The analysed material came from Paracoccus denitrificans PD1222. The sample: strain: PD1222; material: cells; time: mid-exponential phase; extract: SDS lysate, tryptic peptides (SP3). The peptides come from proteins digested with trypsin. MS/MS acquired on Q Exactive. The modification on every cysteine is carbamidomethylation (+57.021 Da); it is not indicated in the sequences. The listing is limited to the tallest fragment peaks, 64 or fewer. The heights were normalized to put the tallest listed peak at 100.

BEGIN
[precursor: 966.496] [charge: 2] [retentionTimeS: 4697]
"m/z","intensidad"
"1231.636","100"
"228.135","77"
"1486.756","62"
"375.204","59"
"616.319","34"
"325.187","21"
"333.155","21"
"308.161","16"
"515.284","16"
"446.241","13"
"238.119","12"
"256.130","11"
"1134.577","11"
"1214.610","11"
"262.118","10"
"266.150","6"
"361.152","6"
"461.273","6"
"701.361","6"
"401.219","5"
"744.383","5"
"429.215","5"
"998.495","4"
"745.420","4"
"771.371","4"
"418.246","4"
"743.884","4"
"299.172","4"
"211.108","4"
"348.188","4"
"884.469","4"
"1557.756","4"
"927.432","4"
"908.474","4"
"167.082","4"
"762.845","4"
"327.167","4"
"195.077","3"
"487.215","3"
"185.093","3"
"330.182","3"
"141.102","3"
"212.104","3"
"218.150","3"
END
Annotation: y3 (348.188), y4 (461.273), y7 (745.420), y8 (908.474), y10 (1134.577), y11 (1231.636), y11++ (616.319), y14 (1486.756), y14++ (743.884), b2 (228.135), b3 (375.204), b4 (446.241), b7 (701.361), y3-H2O (330.182), y11-NH3 (1214.610), b2-NH3 (211.108), b4-NH3 (429.215), a4 (418.246), int. PS-H2O (167.082), int. PS (185.093), int. APS-H2O (238.119), int. APS (256.130), int. NF (262.118), int. APP (266.150), int. APSA (327.167), int. NFA (333.155), y14++ isotope (744.383)
Peptide call: INFAPSAPPEYNAVLNSK
Reliability: confident, 99%
Matched intensity: 82%; Organism: Paracoccus denitrificans